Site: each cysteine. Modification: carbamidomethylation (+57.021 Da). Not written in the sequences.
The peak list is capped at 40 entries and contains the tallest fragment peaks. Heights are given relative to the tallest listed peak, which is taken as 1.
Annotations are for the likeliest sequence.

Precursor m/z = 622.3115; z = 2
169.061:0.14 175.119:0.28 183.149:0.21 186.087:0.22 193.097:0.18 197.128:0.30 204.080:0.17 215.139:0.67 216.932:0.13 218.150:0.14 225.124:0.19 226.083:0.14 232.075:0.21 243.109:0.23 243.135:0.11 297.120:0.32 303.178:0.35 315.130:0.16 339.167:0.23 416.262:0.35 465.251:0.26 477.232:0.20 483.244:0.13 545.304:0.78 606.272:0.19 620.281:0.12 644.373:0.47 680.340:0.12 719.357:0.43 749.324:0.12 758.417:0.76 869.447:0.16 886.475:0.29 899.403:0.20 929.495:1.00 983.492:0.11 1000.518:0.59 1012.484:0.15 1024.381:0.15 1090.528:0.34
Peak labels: y2 (218.150); y5 (477.232); y6 (606.272); y7 (719.357); y9 (929.495); y9²⁺ (465.251); b3 (315.130); b2-H2O (169.061); b3-H2O (297.120)
Call: EGQPILESGDAK, probability 90%
Modifications: none; Molecular formula: C52H86N14O21; Error: -0.6 ppm; Matched intensity: 25%; Backbone bonds with an ion: 5 of 11; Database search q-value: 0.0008; Measured neutral mass: 1242.608 Da; Residues whose order the peaks leave open: E1-Q3, P4-I5, S8-D10, A11-K12
Likely interfering peptide: EINQNVEIQR, 2+, precursor 621.83. Ions: y1 (175.119); b2 (243.135); y2 (303.178); y3 (416.262); y4 (545.304); y5 (644.373); y6 (758.417); y7 (886.475); y8 (1000.518)

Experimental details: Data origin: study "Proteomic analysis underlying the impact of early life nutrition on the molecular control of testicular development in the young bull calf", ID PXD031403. Taxon: Bos taurus. Proteins were cut into peptides with trypsin. Fragmentation by HCD; spectra measured on Q Exactive.